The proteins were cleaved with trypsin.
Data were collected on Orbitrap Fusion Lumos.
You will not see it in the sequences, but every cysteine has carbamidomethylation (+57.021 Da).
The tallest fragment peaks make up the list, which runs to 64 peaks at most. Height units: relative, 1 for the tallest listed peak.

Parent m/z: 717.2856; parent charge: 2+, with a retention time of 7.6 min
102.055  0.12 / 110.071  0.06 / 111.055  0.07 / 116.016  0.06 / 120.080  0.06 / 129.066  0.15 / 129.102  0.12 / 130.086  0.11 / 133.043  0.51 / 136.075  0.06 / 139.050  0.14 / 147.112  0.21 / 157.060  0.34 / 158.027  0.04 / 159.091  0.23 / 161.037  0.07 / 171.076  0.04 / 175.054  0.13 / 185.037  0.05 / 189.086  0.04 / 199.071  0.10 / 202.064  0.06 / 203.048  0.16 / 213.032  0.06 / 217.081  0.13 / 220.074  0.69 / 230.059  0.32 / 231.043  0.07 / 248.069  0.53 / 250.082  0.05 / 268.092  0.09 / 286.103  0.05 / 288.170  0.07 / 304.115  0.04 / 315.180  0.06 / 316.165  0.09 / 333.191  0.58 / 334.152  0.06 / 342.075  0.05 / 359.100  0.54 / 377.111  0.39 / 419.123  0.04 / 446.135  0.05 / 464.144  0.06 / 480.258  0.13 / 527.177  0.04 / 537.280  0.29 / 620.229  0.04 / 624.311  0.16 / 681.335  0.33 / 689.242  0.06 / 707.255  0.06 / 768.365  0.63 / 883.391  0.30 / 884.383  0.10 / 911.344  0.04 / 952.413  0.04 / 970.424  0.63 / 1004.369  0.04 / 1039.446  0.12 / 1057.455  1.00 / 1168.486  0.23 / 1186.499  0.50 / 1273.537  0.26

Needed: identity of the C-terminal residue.
K = lysine.

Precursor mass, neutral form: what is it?
1432.557 Da = 2 × (m/z − 1.00728).

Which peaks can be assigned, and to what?
1057.455 → y10
220.074 → a2
768.365 → y7
970.424 → y9
333.191 → y2
359.100 → b3-H2O
248.069 → b2
133.043 → a1
1186.499 → y11
377.111 → b3
681.335 → y6
230.059 → b2-H2O
883.391 → y8
537.280 → y4
1273.537 → y12
159.091 → immonium W
1168.486 → y11-H2O
147.112 → y1
624.311 → y5
480.258 → y3
217.081 → int(SE)
129.102 → y1-H2O
102.055 → immonium E
1039.446 → y10-H2O
130.086 → y1-NH3
199.071 → int(SE-H2O)
316.165 → y2-NH3
120.080 → immonium F
464.144 → b4
334.152 → int(FW)
315.180 → y2-H2O
286.103 → int(SES-H2O)
446.135 → b4-H2O
952.413 → y9-H2O
304.115 → int(SES)
189.086 → int(SE-CO)

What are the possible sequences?
CSESSDSGSGFWK [high]

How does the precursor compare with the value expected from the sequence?
With a calculated m/z of 717.2855, the error comes to +0.1 ppm.

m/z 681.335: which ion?
m/z 681.335 is due to y6, that is, the last 6 residues (GSGFWK), charge 1+.

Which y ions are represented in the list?
y1, y2, y3, y4, y5, y6, y7, y8, y9, y10, y11 and y12.

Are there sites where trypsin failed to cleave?
None present.